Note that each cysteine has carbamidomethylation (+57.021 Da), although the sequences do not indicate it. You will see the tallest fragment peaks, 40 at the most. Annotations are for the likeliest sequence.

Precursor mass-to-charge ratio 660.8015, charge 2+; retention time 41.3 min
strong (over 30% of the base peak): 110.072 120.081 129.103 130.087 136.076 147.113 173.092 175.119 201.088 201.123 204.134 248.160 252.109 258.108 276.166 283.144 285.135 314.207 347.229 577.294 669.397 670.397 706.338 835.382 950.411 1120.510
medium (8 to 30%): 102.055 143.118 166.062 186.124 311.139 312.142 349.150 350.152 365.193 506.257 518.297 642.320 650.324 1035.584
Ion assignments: 102.055 -> imm E, 173.092 -> a2, 175.119 -> y1, 201.088 -> b2, 258.108 -> b3, 276.166 -> y2, 506.257 -> y4, 577.294 -> y5, 706.338 -> y6, 835.382 -> y7, 950.411 -> y8, 1120.510 -> y10
Top hit: AEGLDEEATETR, very strong, 99%
Calculated monoisotopic mass: 1319.5841 Da | Mass error: +3.3 ppm | Backbone bonds with an ion: 9 of 11 | Protein: Cell division cycle 5-like protein (cdc-5l, G5EFC4) | Taxon: Caenorhabditis elegans | Stretches of unproven order: A1-E2, T9-E10

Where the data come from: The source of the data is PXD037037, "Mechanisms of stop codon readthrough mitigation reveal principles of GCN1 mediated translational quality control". Species in the dataset: Caenorhabditis elegans and Homo sapiens. The digestion used trypsin. Fragmentation: HCD; instrument: Q Exactive HF.